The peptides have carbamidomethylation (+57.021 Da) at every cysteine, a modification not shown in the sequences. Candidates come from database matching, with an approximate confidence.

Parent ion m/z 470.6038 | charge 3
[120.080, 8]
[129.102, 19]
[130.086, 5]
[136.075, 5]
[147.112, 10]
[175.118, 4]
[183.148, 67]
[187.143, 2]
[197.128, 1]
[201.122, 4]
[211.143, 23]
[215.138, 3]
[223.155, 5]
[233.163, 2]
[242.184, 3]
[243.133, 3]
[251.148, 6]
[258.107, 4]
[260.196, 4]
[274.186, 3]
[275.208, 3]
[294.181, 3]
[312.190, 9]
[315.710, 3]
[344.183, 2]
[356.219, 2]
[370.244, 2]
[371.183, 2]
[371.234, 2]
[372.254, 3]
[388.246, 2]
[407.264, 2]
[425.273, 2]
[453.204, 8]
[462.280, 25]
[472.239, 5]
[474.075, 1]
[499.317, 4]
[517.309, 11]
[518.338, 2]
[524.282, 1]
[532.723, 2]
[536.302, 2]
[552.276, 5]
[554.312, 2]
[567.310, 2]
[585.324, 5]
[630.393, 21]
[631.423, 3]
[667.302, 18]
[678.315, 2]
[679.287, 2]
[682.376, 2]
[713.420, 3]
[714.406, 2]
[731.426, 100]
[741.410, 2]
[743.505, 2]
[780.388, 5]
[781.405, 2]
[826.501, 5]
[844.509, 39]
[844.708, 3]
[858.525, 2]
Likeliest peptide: HISDVDILELKK, 0.99
Modifications: none; Monoisotopic mass: 1408.7926 Da; Matched intensity: 20%; Backbone bonds with an ion: 7 of 11; Taxon: Caenorhabditis elegans; Stretches of unproven order: H1-I2, S3-D4, L8-L10
Fragment matches: 147.112 [y1+] | 275.208 [y2+] | 315.710 [y5++] | 743.505 [y6+] | 372.254 [y6++] | 858.525 [y7+] | 251.148 [b2+] | 453.204 [b4+] | 552.276 [b5+] | 667.302 [b6+] | 780.388 [b7+] | 129.102 [y1-H2O+] | 130.086 [y1-NH3+] | 499.317 [y4-H2O+] | 223.155 [a2+] | 524.282 [a5+]

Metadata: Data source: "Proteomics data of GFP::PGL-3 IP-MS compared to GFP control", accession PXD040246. Sample from Caenorhabditis elegans. Embryo extracts incubated with GFP-Trap beads, washed, boiled in SDS buffer, SDS-PAGE and in-gel digestion; nanoLC (C18, 73-min gradient) on Orbitrap Exploris 480 with FAIMS Pro (CV -45/-65), DDA, label-free quantification. Experimental condition: material: embryos; treatment: heat stress (26 °C); extract: GFP-Trap immunoprecipitation. For digestion, trypsin was used. The mass spectrometer used was Orbitrap Exploris 480, with HCD as the fragmentation method.